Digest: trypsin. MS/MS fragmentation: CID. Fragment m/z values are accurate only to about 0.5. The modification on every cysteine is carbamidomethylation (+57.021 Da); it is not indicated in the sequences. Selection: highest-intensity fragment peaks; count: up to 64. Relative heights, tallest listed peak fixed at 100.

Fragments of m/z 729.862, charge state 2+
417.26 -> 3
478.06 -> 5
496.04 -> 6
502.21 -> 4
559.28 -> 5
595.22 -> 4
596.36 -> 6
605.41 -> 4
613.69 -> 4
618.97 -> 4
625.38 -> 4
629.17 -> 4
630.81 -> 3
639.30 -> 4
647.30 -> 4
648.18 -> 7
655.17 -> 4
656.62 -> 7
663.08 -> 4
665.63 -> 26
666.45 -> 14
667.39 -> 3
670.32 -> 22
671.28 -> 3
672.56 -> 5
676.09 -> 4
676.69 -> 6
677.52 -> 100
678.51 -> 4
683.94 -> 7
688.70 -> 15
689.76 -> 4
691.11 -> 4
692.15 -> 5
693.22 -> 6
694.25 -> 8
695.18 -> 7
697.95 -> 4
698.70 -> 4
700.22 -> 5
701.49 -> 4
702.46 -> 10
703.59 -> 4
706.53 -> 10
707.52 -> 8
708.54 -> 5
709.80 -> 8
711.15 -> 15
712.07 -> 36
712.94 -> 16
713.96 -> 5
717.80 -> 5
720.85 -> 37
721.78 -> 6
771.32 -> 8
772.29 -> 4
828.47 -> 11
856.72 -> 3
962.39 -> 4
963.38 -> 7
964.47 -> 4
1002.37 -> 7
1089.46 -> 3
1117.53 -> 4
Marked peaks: 417.26 y3, 670.32 y6, 828.47 y8, 1002.37 y10, 1089.46 y11, 665.63 y14^2, 720.85 precursor-H2O^2, 671.28 y6 13C
Proposed peptide: AGPSGSSSGTPGVELR (prob. 99%)
Modifications: none
Calculated monoisotopic mass: 1457.7110 Da
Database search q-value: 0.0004
Observed mass: 1457.709 Da
Order not shown by the fragments: A1-G2, P3-G5, G9-T10, P11-V13, E14-R16